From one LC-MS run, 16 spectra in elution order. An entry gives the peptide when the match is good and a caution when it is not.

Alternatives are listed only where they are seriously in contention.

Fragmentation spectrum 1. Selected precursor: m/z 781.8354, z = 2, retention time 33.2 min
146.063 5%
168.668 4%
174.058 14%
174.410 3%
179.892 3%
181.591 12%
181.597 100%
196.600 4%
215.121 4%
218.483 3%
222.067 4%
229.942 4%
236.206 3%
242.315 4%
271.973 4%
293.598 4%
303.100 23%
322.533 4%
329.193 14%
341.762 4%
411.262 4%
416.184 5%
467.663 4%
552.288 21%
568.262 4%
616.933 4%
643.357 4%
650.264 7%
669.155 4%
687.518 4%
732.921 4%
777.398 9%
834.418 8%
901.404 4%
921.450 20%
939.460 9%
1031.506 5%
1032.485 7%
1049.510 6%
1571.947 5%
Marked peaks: 329.193 y3 +PGR, 650.264 y6 +PGS[Phospho], 174.058 b1 +[Acetyl]-M, 303.100 b2 +E, 416.184 b3 +I, 552.288 y6-H3PO4, 777.398 y8-H3PO4, 834.418 y9-H3PO4, 921.450 y10-H3PO4, 1049.510 y11-H3PO4, 146.063 a1
Peptide: [Acetyl]-MEIQSGPQPGS[Phospho]PGR
Confidence in the match: near certain
Alternative assignments: none close

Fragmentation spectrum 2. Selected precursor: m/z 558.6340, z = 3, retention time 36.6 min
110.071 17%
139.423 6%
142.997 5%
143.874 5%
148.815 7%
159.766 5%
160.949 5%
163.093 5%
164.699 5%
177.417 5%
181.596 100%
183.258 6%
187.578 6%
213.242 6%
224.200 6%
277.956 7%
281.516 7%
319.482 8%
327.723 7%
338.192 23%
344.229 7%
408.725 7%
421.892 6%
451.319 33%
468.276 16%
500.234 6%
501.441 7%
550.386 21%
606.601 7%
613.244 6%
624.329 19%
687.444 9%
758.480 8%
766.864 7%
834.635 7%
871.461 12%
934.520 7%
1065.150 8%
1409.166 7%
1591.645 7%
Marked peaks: 451.319 y1 +K[TMTpro], 550.386 y2 +V, 687.444 y3 +H, 344.229 y3^2, 758.480 y4 +A, 468.276 b1 +[TMTpro]-Y, 624.329 b3-H3PO4, 110.071 immonium H
Peptide: [TMTpro]-YSS[Phospho]PPAHVK[TMTpro]
Confidence in the match: very likely
Alternative assignments: [TMTpro]-YS[Phospho]SPPAHVK[TMTpro] (long shot)

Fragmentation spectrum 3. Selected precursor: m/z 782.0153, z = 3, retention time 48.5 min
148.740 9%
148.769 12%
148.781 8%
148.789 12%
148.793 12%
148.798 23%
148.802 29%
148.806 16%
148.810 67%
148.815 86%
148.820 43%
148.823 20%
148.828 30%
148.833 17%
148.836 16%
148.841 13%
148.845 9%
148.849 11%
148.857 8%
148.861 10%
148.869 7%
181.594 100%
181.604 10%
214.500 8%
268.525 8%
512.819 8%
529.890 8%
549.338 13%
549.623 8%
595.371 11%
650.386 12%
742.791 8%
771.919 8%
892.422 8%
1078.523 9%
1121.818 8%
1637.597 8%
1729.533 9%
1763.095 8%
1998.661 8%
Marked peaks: 595.371 y3 +SGK[TMTpro], 549.338 b2 +[TMTpro]-MI, 650.386 b3 +T, 1078.523 b7-H3PO4
Peptide: [TMTpro]-MITDT[Phospho]DDEDEAESGK[TMTpro]
Confidence in the match: very likely
Alternative assignments: none close

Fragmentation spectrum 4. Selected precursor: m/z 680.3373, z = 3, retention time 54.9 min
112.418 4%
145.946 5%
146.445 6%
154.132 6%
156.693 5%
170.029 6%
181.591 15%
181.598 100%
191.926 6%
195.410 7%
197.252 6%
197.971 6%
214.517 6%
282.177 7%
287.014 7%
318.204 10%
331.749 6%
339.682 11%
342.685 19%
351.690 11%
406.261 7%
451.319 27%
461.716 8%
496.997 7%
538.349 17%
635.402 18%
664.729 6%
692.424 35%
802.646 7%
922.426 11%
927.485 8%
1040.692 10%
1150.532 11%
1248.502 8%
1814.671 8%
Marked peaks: 451.319 y1 +K[TMTpro], 538.349 y2 +S, 635.402 y3 +P, 318.204 y3^2, 692.424 y4 +G, 406.261 b1 +[TMTpro]-T, 1248.502 b8, 922.426 b6-H3PO4, 1150.532 b8-H3PO4
Peptide: [TMTpro]-TAS[Phospho]C[Carbamidomethyl]SELDVGPSK[TMTpro]
Confidence in the match: toss-up
Alternative assignments: [TMTpro]-TASC[Carbamidomethyl]S[Phospho]ELDVGPSK[TMTpro] (toss-up)

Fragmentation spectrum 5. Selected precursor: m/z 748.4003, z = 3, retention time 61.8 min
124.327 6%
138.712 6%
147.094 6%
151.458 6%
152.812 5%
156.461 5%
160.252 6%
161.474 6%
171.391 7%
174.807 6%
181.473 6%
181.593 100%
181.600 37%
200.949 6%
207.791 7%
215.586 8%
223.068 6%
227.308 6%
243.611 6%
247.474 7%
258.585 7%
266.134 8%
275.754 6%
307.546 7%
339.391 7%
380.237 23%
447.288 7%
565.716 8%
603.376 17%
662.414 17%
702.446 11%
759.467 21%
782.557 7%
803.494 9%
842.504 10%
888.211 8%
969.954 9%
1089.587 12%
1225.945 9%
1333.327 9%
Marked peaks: 662.414 y3 +PNK[TMTpro], 759.467 y4 +P, 380.237 y4^2, 447.288 b2 +[TMTpro]-AA, 603.376 b4 +VG, 702.446 b5 +V, 803.494 b6 +T, 1089.587 b9 +GND, 842.504 b7-H2O
Peptide: [TMTpro]-AAVGVTGNDITT[Phospho]PPNK[TMTpro]
Confidence in the match: very likely
Alternative assignments: [TMTpro]-AAVGVTGNDIT[Phospho]TPPNK[TMTpro] (long shot)

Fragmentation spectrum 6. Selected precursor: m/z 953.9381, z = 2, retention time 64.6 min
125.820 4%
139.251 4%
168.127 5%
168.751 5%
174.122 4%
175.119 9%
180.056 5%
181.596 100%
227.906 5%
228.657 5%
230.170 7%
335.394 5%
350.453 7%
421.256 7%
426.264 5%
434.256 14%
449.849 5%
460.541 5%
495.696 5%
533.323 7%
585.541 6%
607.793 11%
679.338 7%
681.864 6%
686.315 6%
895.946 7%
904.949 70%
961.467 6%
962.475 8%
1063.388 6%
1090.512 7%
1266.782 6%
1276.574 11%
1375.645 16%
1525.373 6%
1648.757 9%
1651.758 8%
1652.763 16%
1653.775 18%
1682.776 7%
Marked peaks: 175.119 y1 +R, 421.256 y3 +VF, 679.338 y5 +EE, 434.256 b1 +[TMTpro]-E, 533.323 b2 +V, 962.475 b6, 961.467 y8-H3PO4, 1090.512 y9-H3PO4, 1276.574 y11-H3PO4, 1375.645 y12-H3PO4, 904.949 prec-H3PO4^2
Peptide: [TMTpro]-EVGEENVS[Phospho]EEVFR
Confidence in the match: near certain
Alternative assignments: none close

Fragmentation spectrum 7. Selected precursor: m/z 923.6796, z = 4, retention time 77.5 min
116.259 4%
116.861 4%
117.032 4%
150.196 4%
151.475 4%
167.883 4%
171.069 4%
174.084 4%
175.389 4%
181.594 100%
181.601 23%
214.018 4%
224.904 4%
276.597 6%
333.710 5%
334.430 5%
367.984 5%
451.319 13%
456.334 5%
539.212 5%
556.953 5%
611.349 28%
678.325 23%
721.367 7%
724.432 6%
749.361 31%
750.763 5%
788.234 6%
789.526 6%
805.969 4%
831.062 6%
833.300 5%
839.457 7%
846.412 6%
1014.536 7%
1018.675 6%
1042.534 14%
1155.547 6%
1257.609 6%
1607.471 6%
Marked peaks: 451.319 y1 +K[TMTpro], 611.349 y2 +C[Carbamidomethyl], 724.432 y3 +I, 839.457 y4 +D, 678.325 b3 +[TMTpro]-EED, 749.361 b4 +A, 846.412 b5 +P, 1042.534 b7 +PV, 721.367 a4, 1014.536 a7
Peptide: [TMTpro]-EEDAPPVPS[Phospho]PTSC[Carbamidomethyl]TAASGPSLTDNSDIC[Carbamidomethyl]K[TMTpro]
Confidence in the match: toss-up
Alternative assignments: [TMTpro]-EEDAPPVPSPTSC[Carbamidomethyl]TAAS[Phospho]GPSLTDNSDIC[Carbamidomethyl]K[TMTpro] (long shot); [TMTpro]-EEDAPPVPSPTS[Phospho]C[Carbamidomethyl]TAASGPSLTDNSDIC[Carbamidomethyl]K[TMTpro] (long shot); [TMTpro]-EEDAPPVPSPTSC[Carbamidomethyl]TAASGPS[Phospho]LTDNSDIC[Carbamidomethyl]K[TMTpro] (long shot)

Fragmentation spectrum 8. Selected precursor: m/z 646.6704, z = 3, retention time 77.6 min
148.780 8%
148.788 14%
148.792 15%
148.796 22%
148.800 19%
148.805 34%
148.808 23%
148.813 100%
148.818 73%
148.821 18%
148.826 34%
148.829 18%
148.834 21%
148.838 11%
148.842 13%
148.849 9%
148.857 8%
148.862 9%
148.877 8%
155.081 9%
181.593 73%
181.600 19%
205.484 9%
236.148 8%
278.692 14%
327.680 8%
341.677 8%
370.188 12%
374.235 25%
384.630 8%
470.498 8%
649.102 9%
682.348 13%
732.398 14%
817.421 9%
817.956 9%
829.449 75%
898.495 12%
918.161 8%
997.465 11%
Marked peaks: 732.398 y8, 829.449 y9 +P, 682.348 b3 +[TMTpro]-S[Phospho]PL, 898.495 b7-H3PO4
Peptide: [TMTpro]-S[Phospho]PLGAEGIPGATAGLSR
Confidence in the match: very likely
Alternative assignments: none close

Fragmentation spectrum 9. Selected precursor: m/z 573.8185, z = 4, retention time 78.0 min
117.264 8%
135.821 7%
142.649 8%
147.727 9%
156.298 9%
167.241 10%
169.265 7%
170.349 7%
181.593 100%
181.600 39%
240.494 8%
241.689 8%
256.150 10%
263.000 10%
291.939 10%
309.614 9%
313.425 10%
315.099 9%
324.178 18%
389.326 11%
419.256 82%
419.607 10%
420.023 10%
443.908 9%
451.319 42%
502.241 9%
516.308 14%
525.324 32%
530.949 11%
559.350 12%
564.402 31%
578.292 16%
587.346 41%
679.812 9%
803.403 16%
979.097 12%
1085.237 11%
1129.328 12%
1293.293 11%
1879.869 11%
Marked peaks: 451.319 y1 +K[TMTpro], 564.402 y2 +I, 419.256 b1 +[TMTpro]-N, 516.308 b2 +P, 587.346 b3 +A, 559.350 a3
Peptide: [TMTpro]-NPAPPVGSAS[Phospho]PQLQIK[TMTpro]
Confidence in the match: toss-up
Alternative assignments: [TMTpro]-NPAPPVGS[Phospho]ASPQLQIK[TMTpro] (toss-up)

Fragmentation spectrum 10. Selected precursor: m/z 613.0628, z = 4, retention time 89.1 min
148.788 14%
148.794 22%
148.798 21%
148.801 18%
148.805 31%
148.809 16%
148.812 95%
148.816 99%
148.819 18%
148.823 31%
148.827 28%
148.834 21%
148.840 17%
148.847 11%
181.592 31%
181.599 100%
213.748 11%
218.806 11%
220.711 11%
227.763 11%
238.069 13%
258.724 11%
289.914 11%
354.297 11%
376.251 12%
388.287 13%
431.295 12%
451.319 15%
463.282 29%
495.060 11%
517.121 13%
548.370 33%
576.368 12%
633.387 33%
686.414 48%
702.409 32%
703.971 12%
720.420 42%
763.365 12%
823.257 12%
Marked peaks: 451.319 y1 +K[TMTpro], 548.370 y2 +P, 376.251 b1 +[TMTpro]-A, 463.282 b2 +S, 576.368 b3 +L, 633.387 b4 +G, 720.420 b5 +S, 702.409 b5-H2O
Peptide: [TMTpro]-ASLGSLEGEVEAEASS[Phospho]PK[TMTpro]
Confidence in the match: toss-up
Alternative assignments: [TMTpro]-ASLGSLEGEVEAEAS[Phospho]SPK[TMTpro] (long shot)

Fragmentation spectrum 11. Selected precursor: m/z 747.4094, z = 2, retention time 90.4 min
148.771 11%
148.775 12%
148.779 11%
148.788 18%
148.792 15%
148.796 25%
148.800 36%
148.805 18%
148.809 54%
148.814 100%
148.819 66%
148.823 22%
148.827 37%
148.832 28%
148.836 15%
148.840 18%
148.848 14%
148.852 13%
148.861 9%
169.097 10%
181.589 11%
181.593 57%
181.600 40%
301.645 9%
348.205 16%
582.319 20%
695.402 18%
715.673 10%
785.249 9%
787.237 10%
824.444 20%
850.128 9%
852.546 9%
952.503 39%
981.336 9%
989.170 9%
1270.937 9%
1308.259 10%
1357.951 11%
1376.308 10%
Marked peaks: 582.319 b2 +[TMTpro]-NY, 695.402 b3 +L, 824.444 b4 +E, 952.503 b5 +Q
Peptide: [TMTpro]-NYLEQPAILE
Confidence in the match: very likely
Alternative assignments: none close

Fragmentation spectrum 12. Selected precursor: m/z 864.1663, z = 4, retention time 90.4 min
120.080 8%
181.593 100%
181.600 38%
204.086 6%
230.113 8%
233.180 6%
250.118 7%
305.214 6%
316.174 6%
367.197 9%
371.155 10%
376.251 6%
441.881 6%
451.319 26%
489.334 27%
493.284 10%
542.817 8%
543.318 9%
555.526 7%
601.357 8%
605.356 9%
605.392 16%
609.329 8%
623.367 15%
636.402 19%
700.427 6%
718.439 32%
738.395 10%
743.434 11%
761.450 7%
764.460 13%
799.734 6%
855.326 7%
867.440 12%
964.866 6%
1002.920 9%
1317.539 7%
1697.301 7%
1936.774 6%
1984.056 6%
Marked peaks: 451.319 y1 +K[TMTpro], 623.367 y3 +GD, 376.251 b1 +[TMTpro]-A, 489.334 b2 +L, 636.402 b3 +F, 764.460 b4 +Q, 605.356 y3-H2O, 230.113 TGA internal, 371.155 PSAD internal, 120.080 immonium F, 305.214 cleaved tag
Peptide: [TMTpro]-ALFQT[Phospho]PSADVEEANVSETGASVENGDK[TMTpro]
Confidence in the match: toss-up
Alternative assignments: [TMTpro]-ALFQTPS[Phospho]ADVEEANVSETGASVENGDK[TMTpro] (long shot)

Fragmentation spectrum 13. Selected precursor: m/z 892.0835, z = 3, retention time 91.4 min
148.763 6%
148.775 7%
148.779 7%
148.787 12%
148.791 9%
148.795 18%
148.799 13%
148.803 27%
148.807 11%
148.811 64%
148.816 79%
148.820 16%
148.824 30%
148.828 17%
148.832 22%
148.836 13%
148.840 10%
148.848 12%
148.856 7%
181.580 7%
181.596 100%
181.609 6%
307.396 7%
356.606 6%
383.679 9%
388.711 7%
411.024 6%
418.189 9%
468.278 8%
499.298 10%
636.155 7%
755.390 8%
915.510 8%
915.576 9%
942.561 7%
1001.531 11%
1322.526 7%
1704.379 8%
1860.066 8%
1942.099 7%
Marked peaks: 499.298 y4, 1001.531 y9, 468.278 b1 +[TMTpro]-Y
Peptide: [TMTpro]-YSSC[Carbamidomethyl]S[Phospho]TIFLDDSTVSQPNLR
Confidence in the match: long shot
Alternative assignments: [TMTpro]-YS[Phospho]SC[Carbamidomethyl]STIFLDDSTVSQPNLR (long shot); [TMTpro]-YSS[Phospho]C[Carbamidomethyl]STIFLDDSTVSQPNLR (long shot); [TMTpro]-YSSC[Carbamidomethyl]ST[Phospho]IFLDDSTVSQPNLR (long shot)

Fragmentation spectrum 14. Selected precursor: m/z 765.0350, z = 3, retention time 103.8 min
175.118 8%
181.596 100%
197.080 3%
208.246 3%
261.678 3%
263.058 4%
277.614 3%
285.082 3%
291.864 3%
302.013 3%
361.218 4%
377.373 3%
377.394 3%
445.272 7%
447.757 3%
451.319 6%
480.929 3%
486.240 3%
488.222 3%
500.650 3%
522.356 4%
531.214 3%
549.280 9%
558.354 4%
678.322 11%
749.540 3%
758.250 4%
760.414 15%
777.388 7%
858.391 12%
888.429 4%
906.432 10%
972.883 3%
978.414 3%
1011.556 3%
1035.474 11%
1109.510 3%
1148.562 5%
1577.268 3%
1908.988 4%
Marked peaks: 175.118 y1 +R, 361.218 y3 +SV, 549.280 y5 +GM, 678.322 y6 +E, 777.388 y7 +V, 906.432 y8 +E, 1035.474 y9 +E, 1148.562 y10 +L, 858.391 b5, 888.429 y8-H2O, 445.272 b2-H3PO4, 558.354 b3-H3PO4, 760.414 b5-H3PO4
Peptide: [TMTpro]-AS[Phospho]LSDLSSLEEVEGMSVR
Confidence in the match: very likely
Alternative assignments: [TMTpro]-ASLS[Phospho]DLSSLEEVEGMSVR (long shot)

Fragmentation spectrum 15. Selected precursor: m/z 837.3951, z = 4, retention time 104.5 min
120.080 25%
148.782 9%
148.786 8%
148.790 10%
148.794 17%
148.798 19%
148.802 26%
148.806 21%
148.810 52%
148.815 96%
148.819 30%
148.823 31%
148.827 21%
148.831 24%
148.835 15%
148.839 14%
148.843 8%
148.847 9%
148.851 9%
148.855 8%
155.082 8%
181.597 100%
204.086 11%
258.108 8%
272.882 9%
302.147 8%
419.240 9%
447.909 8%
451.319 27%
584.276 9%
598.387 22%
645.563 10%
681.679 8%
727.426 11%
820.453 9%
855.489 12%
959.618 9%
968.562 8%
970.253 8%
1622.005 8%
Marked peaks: 451.319 y1 +K[TMTpro], 598.387 y2 +F, 727.426 y3 +E, 855.489 y4 +Q, 968.562 y5 +I, 419.240 y4-H2O^2, 584.276 b8-H3PO4^2, 120.080 immonium F
Peptide: [TMTpro]-RIEGGS[Phospho]S[Phospho]NVFSM[Oxidation]FEQTQIQEFK[TMTpro]
Confidence in the match: likely
Alternative assignments: [TMTpro]-RIEGGSS[Phospho]NVFS[Phospho]M[Oxidation]FEQTQIQEFK[TMTpro] (long shot)

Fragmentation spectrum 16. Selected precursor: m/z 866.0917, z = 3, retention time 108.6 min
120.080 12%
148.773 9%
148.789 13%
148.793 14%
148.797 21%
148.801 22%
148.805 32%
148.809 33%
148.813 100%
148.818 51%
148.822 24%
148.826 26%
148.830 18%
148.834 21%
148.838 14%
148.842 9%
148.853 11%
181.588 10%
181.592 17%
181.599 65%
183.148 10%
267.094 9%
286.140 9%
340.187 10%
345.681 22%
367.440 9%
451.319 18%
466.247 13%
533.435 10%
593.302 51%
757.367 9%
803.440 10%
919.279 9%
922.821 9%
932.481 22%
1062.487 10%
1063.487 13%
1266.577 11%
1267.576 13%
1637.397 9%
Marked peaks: 1062.487 y8, 1266.577 y10 +GF, 593.302 b2 +[TMTpro]-C[Carbamidomethyl]Q, 803.440 b4 +PL, 932.481 b5 +E, 120.080 immonium F, 1267.576 y10 iso1
Peptide: [TMTpro]-C[Carbamidomethyl]QPLELDGLGFEELQDLC[Carbamidomethyl]R
Confidence in the match: very likely
Alternative assignments: none close

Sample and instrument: Derived from Mus musculus. The sample: strain: Collaborative Cross strains (mixed in multiplex); material: heart; treatment: fasted 6 hours; extract: Fe-NTA phosphopeptide enrichment; multiplexed samples: male and female mice of 58 Collaborative Cross strains plus pooled reference. Proteins were proteolysed with trypsin. Tandem mass spectra were obtained by HCD.